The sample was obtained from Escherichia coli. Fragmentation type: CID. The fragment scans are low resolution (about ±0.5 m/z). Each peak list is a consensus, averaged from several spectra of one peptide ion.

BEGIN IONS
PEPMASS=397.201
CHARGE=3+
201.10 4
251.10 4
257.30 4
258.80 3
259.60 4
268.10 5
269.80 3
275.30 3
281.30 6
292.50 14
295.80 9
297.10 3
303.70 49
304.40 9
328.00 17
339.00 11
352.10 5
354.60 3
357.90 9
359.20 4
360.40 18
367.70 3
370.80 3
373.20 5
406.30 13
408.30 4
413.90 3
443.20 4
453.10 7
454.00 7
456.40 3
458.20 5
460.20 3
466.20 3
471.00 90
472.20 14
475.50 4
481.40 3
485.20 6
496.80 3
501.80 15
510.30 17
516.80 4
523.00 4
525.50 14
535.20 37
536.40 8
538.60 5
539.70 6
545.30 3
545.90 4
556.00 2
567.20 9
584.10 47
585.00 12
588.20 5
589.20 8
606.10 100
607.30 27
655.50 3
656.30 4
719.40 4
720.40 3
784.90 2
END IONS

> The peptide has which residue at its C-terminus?
Lysine, K.

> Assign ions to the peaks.
y3+ +MQK at 406.30 | y4+ +E at 535.20 | y5+ +A at 606.10 | y5++ at 303.70 | y6++ +I at 360.40 | y9++ +NDA at 510.30 | b5+ at 471.00 | b6+ +I at 584.10 | b6++ at 292.50 | b7++ +A at 328.00 | b6+ iso1 at 585.00

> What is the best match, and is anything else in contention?
AVNDAIAEMQK (confident, 99%)

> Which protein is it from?
L-cystine-binding protein TcyJ (tcyJ, P0AEM9), residues 238 to 248.